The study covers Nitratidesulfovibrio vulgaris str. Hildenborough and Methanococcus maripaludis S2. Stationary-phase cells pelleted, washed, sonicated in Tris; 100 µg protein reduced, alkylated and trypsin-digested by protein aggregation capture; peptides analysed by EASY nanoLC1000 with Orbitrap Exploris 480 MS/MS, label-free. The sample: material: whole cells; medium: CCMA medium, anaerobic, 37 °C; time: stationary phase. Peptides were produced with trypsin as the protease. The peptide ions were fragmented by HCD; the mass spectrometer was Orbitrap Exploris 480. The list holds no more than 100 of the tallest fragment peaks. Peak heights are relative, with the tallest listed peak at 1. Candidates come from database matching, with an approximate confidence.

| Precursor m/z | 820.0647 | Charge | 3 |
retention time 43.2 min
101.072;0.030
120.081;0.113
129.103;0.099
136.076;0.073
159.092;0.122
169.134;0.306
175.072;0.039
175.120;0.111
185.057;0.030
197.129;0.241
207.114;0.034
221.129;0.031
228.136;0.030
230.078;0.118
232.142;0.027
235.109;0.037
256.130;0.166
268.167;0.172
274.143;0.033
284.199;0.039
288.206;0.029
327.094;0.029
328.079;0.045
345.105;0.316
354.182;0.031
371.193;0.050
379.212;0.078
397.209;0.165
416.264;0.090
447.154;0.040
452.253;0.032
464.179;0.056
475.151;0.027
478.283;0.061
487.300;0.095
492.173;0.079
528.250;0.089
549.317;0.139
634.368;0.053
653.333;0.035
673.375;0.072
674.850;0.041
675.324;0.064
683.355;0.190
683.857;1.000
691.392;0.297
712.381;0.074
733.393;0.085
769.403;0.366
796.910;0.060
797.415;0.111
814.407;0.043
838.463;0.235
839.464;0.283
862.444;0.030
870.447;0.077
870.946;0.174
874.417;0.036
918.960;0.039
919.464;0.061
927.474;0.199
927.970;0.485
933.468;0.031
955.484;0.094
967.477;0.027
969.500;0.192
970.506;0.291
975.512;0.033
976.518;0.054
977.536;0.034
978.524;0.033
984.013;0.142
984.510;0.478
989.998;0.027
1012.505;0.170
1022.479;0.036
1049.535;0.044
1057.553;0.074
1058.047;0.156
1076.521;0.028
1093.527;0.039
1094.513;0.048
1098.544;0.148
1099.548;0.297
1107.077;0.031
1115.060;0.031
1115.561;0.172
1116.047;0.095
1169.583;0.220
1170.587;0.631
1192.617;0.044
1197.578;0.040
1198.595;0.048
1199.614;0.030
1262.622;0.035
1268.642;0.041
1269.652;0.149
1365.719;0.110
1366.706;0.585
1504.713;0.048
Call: DNDFLNFRAPAGQGWGYAVFGR (confidence 99%)
Calculated mass: 2457.1614 Da; Backbone bonds with an ion: 18 of 21; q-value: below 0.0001; From protein: Peptidyl-prolyl cis-trans isomerase (ppiB-2, Q72AW7); Residues: 104-125; Taxon: Nitratidesulfovibrio vulgaris; Precursor neutral mass: 2457.172 Da; Order not shown by the fragments: D1-N2, P10-A11, G12-Q13
Fragment assignments:
y1+	175.120
y2+	232.142
y3+	379.212
y4+	478.283
y5+	549.317
y6+	712.381
y7+	769.403
y8+	955.484
y9+	1012.505
y11+	1197.578
y15++	796.910
y16++	870.447
y17++	927.474
y18++	984.013
y19++	1057.553
y20++	1115.060
b2+	230.078
b3+	345.105
b4+	492.173
b8+	1022.479
b9+	1093.527
y17-NH3++	918.960
b3-H2O+	327.094
b3-NH3+	328.079
b4-NH3+	475.151
a4+	464.179
imm. Q	101.072
imm. F	120.081
imm. Y	136.076
imm. W	159.092
y15++ M+1	797.415
y17-NH3++ M+1	919.464
y19++ M+1	1058.047
Likely interfering peptide: SSVPVAEMFGFAGAIR (2+), giving b2+ 175.072, b3+ 274.143, y2+ 288.206, b4+ 371.193, y4+ 416.264, y5+ 487.300, y6+ 634.368, y7+ 691.392, y8+ 838.463, y9+ 969.500, y10+ 1098.544, y11+ 1169.583